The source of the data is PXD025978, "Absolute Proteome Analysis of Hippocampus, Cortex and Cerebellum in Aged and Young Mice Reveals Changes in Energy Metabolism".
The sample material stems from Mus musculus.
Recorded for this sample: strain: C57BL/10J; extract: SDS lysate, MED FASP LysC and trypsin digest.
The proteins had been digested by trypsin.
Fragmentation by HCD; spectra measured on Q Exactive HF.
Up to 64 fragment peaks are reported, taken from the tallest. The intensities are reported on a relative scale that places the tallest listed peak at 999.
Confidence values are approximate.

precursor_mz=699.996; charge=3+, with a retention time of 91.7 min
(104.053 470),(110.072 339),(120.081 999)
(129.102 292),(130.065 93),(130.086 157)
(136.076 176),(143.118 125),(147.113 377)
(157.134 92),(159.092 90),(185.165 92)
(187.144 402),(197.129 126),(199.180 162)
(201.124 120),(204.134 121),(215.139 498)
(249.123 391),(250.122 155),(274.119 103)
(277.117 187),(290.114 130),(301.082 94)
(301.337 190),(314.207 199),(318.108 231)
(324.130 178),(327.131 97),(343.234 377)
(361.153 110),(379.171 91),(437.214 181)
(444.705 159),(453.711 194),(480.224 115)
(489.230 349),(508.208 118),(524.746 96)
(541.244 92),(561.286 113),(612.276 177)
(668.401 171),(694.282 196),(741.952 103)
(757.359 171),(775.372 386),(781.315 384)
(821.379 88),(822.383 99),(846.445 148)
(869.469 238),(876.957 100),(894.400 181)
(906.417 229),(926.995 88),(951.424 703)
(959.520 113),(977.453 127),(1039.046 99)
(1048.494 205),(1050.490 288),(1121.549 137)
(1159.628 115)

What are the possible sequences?
DAHLPPGSMAAVGLSWEECK [0.99]

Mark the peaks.
147.113 = y1 | 250.122 = y2 | 508.208 = y4 | 694.282 = y5 | 781.315 = y6 | 894.400 = y7 | 951.424 = y8 | 1050.490 = y9 | 324.130 = b3 | 437.214 = b4 | 775.372 = b8 | 906.417 = b9 | 453.711 = b9++ | 977.453 = b10 | 489.230 = b10++ | 1048.494 = b11 | 524.746 = b11++ | 129.102 = y1-H2O | 130.086 = y1-NH3 | 361.153 = y3-H2O | 822.383 = y16-H2O++ | 757.359 = b8-H2O | 444.705 = b9-H2O++ | 480.224 = b10-H2O++ | 201.124 = LS internal | 274.119 = SW internal | 541.244 = PPGSMA internal | 104.053 = immonium M | 110.072 = immonium H | 159.092 = immonium W
Apparently also in the isolation window: TLVLSCVSPDNVNSPEVPVK (3+, m/z 699.70): 215.139 = b2 | 314.207 = b3 | 343.234 = y3 | 668.401 = y6 | 869.469 = y8